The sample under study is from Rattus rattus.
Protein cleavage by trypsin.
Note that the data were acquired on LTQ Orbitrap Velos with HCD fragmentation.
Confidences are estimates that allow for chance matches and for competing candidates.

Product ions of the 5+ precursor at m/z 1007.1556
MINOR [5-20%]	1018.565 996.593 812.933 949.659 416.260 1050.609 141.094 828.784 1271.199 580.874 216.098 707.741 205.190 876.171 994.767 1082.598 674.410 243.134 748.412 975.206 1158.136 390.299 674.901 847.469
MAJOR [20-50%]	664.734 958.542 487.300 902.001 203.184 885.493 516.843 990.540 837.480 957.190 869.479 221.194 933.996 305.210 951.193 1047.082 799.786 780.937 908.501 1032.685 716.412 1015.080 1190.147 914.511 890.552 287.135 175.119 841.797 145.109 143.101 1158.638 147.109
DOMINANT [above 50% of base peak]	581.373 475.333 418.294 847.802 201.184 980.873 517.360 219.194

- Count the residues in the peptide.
  Residue count: 34.

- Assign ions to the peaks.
  175.119 [y1+ +R] | 416.260 [y3+ +QL] | 487.300 [y4+ +A] | 1032.685 [y6+ +LK(+304.21)] | 516.843 [y6++] | 674.901 [y9++ +NSD] | 748.412 [y10++ +M(+15.99)] | 812.933 [y11++ +E] | 869.479 [y12++ +L] | 933.996 [y13++ +E] | 990.540 [y14++ +L] | 1047.082 [y15++ +L] | 1082.598 [y16++ +A] | 1190.147 [y18++ +SQ] | 418.294 [b1+ +(+304.21)-I] | 517.360 [b2+ +V] | 949.659 [b3+ +K(+304.21)] | 475.333 [b3++] | 580.874 [b5++ +PN] | 847.469 [b15+++] | 716.412 [y10-CH4SO++] | 780.937 [y11-CH4SO++] | 837.480 [y12-CH4SO++] | 902.001 [y13-CH4SO++] | 958.542 [y14-CH4SO++] | 1015.080 [y15-CH4SO++] | 1050.609 [y16-CH4SO++] | 1158.136 [y18-CH4SO++] | 390.299 [a1+] | 287.135 [internal-SQA] | 305.210 [tag ion] | 1158.638 [y18-CH4SO++ 13C]

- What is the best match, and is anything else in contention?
  (+304.21)-IVK(+304.21)PNGEK(+304.21)PDEFESGISQALLELEM(+15.99)NSDLK(+304.21)AQLR
Confidence in the match: high

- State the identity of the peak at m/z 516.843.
  The ion y6++ accounts for m/z 516.843: the last 6 residues (LKAQLR), charge 2+.

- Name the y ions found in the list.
  y1, y3, y4, y6, y9, y10, y11, y12, y13, y14, y15, y16 and y18.

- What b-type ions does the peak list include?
  b1, b2, b3, b5 and b15.